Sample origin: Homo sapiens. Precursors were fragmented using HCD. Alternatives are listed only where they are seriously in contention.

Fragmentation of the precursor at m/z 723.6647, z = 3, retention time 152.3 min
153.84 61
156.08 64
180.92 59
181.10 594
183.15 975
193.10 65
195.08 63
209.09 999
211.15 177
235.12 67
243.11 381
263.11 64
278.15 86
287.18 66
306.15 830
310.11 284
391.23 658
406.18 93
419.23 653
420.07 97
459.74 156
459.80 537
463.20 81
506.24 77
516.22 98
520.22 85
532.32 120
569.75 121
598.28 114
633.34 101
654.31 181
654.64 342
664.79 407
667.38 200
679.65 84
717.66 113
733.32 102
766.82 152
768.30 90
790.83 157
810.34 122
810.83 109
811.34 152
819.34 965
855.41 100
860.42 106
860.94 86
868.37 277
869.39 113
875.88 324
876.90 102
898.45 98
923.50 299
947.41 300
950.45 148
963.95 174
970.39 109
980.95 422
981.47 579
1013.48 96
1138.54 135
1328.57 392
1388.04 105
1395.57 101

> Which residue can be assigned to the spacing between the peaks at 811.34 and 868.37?
Difference 57.03, in line with glycine (G) (residue mass 57.02).

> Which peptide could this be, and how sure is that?
(pyro)-QPPLLGDHPAEYGGPHGGYHS
How sure: very strong

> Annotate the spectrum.
ion	m/z
b(2)+	209.09
PL-CO internal	183.15
y(16)++	819.34
b(3)+	306.15
a(4)+	391.23
b(4)+	419.23
a(2)+	181.10
y(19)++	980.95
y(13)++	664.79
y(13)+	1328.57
y(2)+	243.11
y(19)+++ 13C	654.64
y(17)++	875.88
GDH internal	310.11
y(9)+	868.37
y(19)+++	654.31
PL internal	211.15
b(19)++	963.95
y(15)++	790.83
y(8)+	811.34
b(11)+	1138.54
y(16)-H2O++	810.34
b(5)+	532.32
p-H2O+++	717.66
y(14)++	733.32
y(10)++	516.22
y(3)+	406.18
a(3)+	278.15
y(5)+	520.22
y(4)+	463.20
HP internal	235.12